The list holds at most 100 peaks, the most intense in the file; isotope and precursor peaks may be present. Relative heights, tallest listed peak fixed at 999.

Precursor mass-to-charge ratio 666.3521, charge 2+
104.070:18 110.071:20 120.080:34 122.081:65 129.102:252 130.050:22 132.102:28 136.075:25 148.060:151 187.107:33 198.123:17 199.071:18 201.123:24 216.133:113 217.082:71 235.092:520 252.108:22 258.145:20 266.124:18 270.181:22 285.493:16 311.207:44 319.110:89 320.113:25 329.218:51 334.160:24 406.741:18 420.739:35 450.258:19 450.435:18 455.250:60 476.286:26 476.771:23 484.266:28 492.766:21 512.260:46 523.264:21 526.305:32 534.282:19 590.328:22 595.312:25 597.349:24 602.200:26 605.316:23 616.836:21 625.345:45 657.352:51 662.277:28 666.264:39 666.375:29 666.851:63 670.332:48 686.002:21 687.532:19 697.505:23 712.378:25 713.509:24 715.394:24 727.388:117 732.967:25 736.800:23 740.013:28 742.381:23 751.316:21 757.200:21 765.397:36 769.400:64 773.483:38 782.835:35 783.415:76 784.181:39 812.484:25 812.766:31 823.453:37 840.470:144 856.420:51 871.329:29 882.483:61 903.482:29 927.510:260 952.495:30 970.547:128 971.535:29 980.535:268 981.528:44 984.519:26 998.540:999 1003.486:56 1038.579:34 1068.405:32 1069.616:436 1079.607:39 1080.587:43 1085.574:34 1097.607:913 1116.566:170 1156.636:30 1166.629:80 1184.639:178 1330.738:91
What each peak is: y1 +E at 148.060, y2 +S at 235.092, y3 +V at 334.160, y6 +LSA at 605.316, y8 +NH at 856.420, y9 +F at 1003.486, y10 +L at 1116.566, b2 +SK at 216.133, b3 +L at 329.218, b4 +F at 476.286, b5 +N at 590.328, b6 +H at 727.388, b7 +L at 840.470, b7^2+ at 420.739, b8 +S at 927.510, b9 +A at 998.540, b10 +V at 1097.607, b11 +S at 1184.639, y1-18 at 130.050, y2-18 at 217.082, b2-18 at 198.123, b3-18 at 311.207, b8-18^2+ at 455.250, b9-18 at 980.535, b10-18 at 1079.607, b10-17 at 1080.587, b11-18 at 1166.629, a9 at 970.547, a10 at 1069.616, internal VS at 187.107, internal LS at 201.123, internal NH at 252.108, internal SAV at 258.145, internal LFNH at 512.260, H immonium at 110.071, F immonium at 120.080
Candidates, best first:
* SKLFNHLSAVSE, 0.99
Calculated monoisotopic mass: 1330.6881 Da; Precursor error: +1.1 ppm; Cleavages seen: 10 of 11; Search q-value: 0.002; Measured neutral mass: 1330.690 Da

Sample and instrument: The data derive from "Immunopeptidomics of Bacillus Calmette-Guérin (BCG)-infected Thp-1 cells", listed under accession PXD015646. No protease was used to prepare these peptides. Instrument | Orbitrap Fusion Lumos.